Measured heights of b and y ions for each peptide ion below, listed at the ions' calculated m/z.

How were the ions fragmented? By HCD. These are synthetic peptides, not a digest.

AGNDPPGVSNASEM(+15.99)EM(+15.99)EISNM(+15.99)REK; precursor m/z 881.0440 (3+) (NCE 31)
#1 (129.066 227) b2
#2 (243.109 533) b3
#3 (358.136 999) b4
#4 (455.188 182) b5
#5 (708.331 312) b8
#6 (780.367 681) y6
#7 (893.451 187) y7
#8 (967.400 443) y16++
#9 (1022.494 272) y8
#10 (1045.445 617) y18++
#11 (1093.972 705) y19++
#12 (1142.498 690) y20++
#13 (1298.572 143) y10
#14 (1343.553 128) b14

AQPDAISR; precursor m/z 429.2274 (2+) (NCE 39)
#1 (175.119 999) y1
#2 (200.103 245) b2
#3 (262.151 105) y2
#4 (446.272 823) y4
#5 (561.299 455) y5
#6 (658.352 758) y6

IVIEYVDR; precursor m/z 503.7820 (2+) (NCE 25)
#1 (175.119 34) y1
#2 (213.160 439) b2
#3 (276.642 2) y4++
#4 (290.146 13) y2
#5 (326.244 36) b3
#6 (341.164 2) y5++
#7 (389.214 41) y3
#8 (397.706 105) y6++
#9 (447.240 9) y7++
#10 (455.286 17) b4
#11 (552.278 236) y4
#12 (618.350 3) b5
#13 (681.320 319) y5
#14 (717.418 1) b6
#15 (794.404 999) y6
#16 (893.473 105) y7

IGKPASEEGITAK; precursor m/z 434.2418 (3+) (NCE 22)
#1 (147.113 91) y1
#2 (171.113 71) b2
#3 (319.198 69) y3
#4 (342.190 117) b7++
#5 (406.711 163) b8++
#6 (435.222 46) b9++
#7 (489.303 294) y5
#8 (501.759 242) y10++
#9 (554.330 70) b6
#10 (565.806 90) y11++
#11 (594.317 999) y12++
#12 (618.346 168) y6
#13 (683.372 103) b7
#14 (869.436 37) b9
#15 (1002.510 117) y10

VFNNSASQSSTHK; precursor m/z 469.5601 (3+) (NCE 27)
#1 (147.113 46) y1
#2 (236.629 4) y4++
#3 (247.144 236) b2
#4 (280.145 23) y5++
#5 (284.172 56) y2
#6 (344.175 18) y6++
#7 (385.219 35) y3
#8 (387.691 70) y7++
#9 (423.209 44) y8++
#10 (466.725 100) y9++
#11 (472.251 89) y4
#12 (475.230 23) b4
#13 (523.747 214) y10++
#14 (559.283 285) y5
#15 (562.262 49) b5
#16 (580.768 999) y11++
#17 (633.299 26) b6
#18 (654.302 820) y12++
#19 (687.342 102) y6
#20 (720.331 8) b7
#21 (774.374 302) y7
#22 (845.411 166) y8
#23 (932.443 161) y9
#24 (1046.486 47) y10
#25 (1160.529 4) y11

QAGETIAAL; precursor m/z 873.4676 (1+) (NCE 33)
#1 (132.102 68) y1
#2 (200.103 999) b2
#3 (203.139 195) y2
#4 (257.124 306) b3
#5 (274.176 87) y3
#6 (386.167 619) b4
#7 (487.215 642) b5
#8 (600.299 205) b6
#9 (671.336 195) b7
#10 (742.373 94) b8

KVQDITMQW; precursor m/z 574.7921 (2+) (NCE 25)
#1 (205.097 999) y1
#2 (333.156 184) y2
#3 (343.198 49) b6++
#4 (356.229 84) b3
#5 (472.747 62) b8++
#6 (565.244 41) y4
#7 (584.340 205) b5
#8 (685.388 241) b6
#9 (816.428 388) b7
#10 (944.487 924) b8

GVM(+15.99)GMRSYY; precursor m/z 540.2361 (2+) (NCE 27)
#1 (157.097 395) b2
#2 (182.081 506) y1
#3 (304.133 243) b3
#4 (324.651 5) b6++
#5 (345.145 80) y2
#6 (361.154 25) b4
#7 (368.167 16) b7++
#8 (388.673 2) y6++
#9 (432.177 20) y3
#10 (449.699 34) b8++
#11 (462.191 766) y7++
#12 (492.194 29) b5
#13 (511.725 62) y8++
#14 (588.278 143) y4
#15 (648.296 55) b6
#16 (719.318 111) y5
#17 (735.328 105) b7
#18 (776.340 999) y6
#19 (898.391 247) b8
#20 (923.375 822) y7

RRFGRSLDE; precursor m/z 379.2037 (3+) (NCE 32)
#1 (148.060 999) y1
#2 (157.108 419) b2++
#3 (230.643 41) b3++
#4 (259.153 57) b4++
#5 (263.087 549) y2
#6 (313.210 53) b2
#7 (337.204 323) b5++
#8 (380.720 160) b6++
#9 (437.262 681) b7++
#10 (490.251 83) y8++
#11 (494.775 101) b8++
#12 (517.299 65) b4
#13 (676.326 233) y6
#14 (823.394 186) y7

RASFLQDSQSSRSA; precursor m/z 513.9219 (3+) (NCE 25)
#1 (288.169 224) b5++
#2 (315.178 46) b3
#3 (318.159 73) y6++
#4 (333.188 65) y3
#5 (352.198 182) b6++
#6 (361.675 55) y7++
#7 (409.711 152) b7++
#8 (420.220 251) y4
#9 (453.227 162) b8++
#10 (462.246 751) b4
#11 (483.218 70) y9++
#12 (507.252 999) y5
#13 (575.330 750) b5
#14 (635.311 415) y6
#15 (703.389 291) b6
#16 (722.343 248) y7
#17 (725.855 58) b13++
#18 (818.416 282) b7
#19 (837.370 353) y8
#20 (905.448 49) b8
#21 (965.428 62) y9

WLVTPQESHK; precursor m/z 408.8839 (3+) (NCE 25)
#1 (147.113 306) y1
#2 (300.171 159) b2
#3 (363.182 999) y6++
#4 (371.204 210) y3
#5 (413.706 607) y7++
#6 (463.241 135) y8++
#7 (500.246 379) y4
#8 (519.783 347) y9++
#9 (628.305 206) y5
#10 (725.358 839) y6
#11 (826.405 367) y7

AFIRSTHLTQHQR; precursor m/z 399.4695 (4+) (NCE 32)
#1 (175.119 471) y1
#2 (219.113 122) b2
#3 (220.622 184) y3++
#4 (303.178 503) y2
#5 (307.167 74) y7+++
#6 (335.175 223) y5++
#7 (391.717 180) y6++
#8 (407.222 129) b7++
#9 (421.894 58) y10+++
#10 (440.236 558) y3
#11 (459.588 441) y11+++
#12 (460.246 235) y7++
#13 (463.764 42) b8++
#14 (508.611 421) y12+++
#15 (514.288 48) b9++
#16 (554.286 55) y9++
#17 (568.295 469) y4
#18 (575.330 46) b5
#19 (578.317 46) b10++
#20 (669.343 999) y5
#21 (676.378 113) b6
#22 (688.879 16) y11++
#23 (782.427 257) y6
#24 (813.437 86) b7

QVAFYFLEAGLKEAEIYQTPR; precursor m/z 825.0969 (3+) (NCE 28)
#1 (175.119 21) y1
#2 (228.134 241) b2
#3 (272.172 74) y2
#4 (299.171 152) b3
#5 (332.674 14) y5++
#6 (373.219 86) y3
#7 (389.216 15) y6++
#8 (446.240 44) b4
#9 (501.278 90) y4
#10 (609.303 22) b5
#11 (617.825 79) y10++
#12 (664.341 262) y5
#13 (674.367 16) y11++
#14 (702.878 80) y12++
#15 (738.396 221) y13++
#16 (777.425 148) y6
#17 (802.918 231) y14++
#18 (859.460 392) y15++
#19 (906.468 174) y7
#20 (932.994 619) y16++
#21 (977.505 218) y8
#22 (1014.525 696) y17++
#23 (1088.060 291) y18++
#24 (1106.548 327) y9
#25 (1123.578 999) y19++
#26 (1173.112 36) y20++
#27 (1234.643 148) y10
#28 (1347.727 31) y11
#29 (1404.748 127) y12
#30 (1475.785 64) y13
#31 (1604.828 44) y14
#32 (1717.912 13) y15

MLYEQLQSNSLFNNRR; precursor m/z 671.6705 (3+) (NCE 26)
#1 (245.132 186) b2
#2 (408.195 39) b3
#3 (537.238 15) b4
#4 (554.286 57) y9++
#5 (618.316 154) y10++
#6 (665.296 12) b5
#7 (674.858 171) y11++
#8 (738.887 276) y12++
#9 (803.408 360) y13++
#10 (884.940 999) y14++
#11 (941.482 154) y15++